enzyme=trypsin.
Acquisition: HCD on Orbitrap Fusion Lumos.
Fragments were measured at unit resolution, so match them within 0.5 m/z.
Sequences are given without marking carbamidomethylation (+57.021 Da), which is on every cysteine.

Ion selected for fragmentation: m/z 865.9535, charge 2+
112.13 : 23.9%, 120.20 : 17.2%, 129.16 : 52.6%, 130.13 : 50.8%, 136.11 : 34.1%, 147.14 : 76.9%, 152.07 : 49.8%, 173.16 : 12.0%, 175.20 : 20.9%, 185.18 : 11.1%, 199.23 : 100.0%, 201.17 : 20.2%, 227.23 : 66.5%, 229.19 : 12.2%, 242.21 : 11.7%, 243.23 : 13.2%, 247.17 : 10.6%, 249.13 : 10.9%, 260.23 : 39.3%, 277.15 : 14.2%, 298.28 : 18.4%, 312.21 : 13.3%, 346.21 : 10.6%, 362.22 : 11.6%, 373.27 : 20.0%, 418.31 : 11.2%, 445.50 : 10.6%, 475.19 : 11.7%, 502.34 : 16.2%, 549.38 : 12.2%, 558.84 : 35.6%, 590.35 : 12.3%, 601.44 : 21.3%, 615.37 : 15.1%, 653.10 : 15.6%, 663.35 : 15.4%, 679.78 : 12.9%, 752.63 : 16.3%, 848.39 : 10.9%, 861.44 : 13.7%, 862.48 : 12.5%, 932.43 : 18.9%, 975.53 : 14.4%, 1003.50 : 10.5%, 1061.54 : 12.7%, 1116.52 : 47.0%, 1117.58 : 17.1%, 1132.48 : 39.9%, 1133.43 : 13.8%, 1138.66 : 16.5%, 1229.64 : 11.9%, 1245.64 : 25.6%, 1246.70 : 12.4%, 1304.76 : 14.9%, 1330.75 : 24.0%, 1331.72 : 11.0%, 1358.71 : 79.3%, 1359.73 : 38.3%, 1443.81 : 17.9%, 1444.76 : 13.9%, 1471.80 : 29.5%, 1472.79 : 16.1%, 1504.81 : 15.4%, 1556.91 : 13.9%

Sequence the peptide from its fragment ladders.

With a charge of 2+, the precursor at m/z 865.9535 amounts to 1729.892 Da as a neutral molecule.

In the y series, reading runs from the C-terminus and begins at water plus a proton (19.018):
y1 147.14: +128.12 = K/Q
y2 260.23: +113.09 = L/I
y3 373.27: +113.04 = L/I
y4 502.34: +129.07 = E
y5 615.37: +113.03 = L/I
y 1304.76: +689.39 = a gap that this step does not resolve
y 1504.81: +200.05 = a gap, perhaps A + E, or L/I + S, or T + V
Difference between MH+ and the last y ion: 226.09 = a gap, perhaps E + P, or L/I + L/I

In the b series, reading runs from the N-terminus and begins at a proton (1.007):
b2 227.23: +226.22 = a gap, perhaps E + P, or L/I + L/I
b3 298.28: +71.05 = A
b 1116.52: +818.24 = a gap that this step does not resolve
b 1229.64: +113.12 = L/I
b 1358.71: +129.07 = E
b 1471.80: +113.09 = L/I
How far from the last b ion to MH+ minus water? 241.09 = a gap, perhaps K/Q + L/I

Between the cleavages of b 298.28 and y 1304.76, by the precursor mass: 128.87 = E

Combined: [226.22]AE[689.39]LELL(K/Q). These steps give only the mass of each gap. Any L could be I.

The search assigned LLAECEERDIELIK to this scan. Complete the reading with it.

226.22 = LL (calculated 226.168)
689.39 = C(+57.02)EERD (calculated 689.244)
Its calculated mass is 1729.892 Da, and the precursor gives 1729.892.

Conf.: very strong
Peak identities: 147.14 y1, 260.23 y2, 373.27 y3, 502.34 y4, 615.37 y5, 1304.76 y10, 653.10 y10 2+, 1504.81 y12, 227.23 b2, 298.28 b3, 1116.52 b9, 558.84 b9 2+, 1229.64 b10, 1358.71 b11, 1471.80 b12, 129.16 y1-H2O, 242.21 y2-H2O, 243.23 y2-NH3, 199.23 a2, 1117.58 b9 isotope, 1359.73 b11 isotope, 1472.79 b12 isotope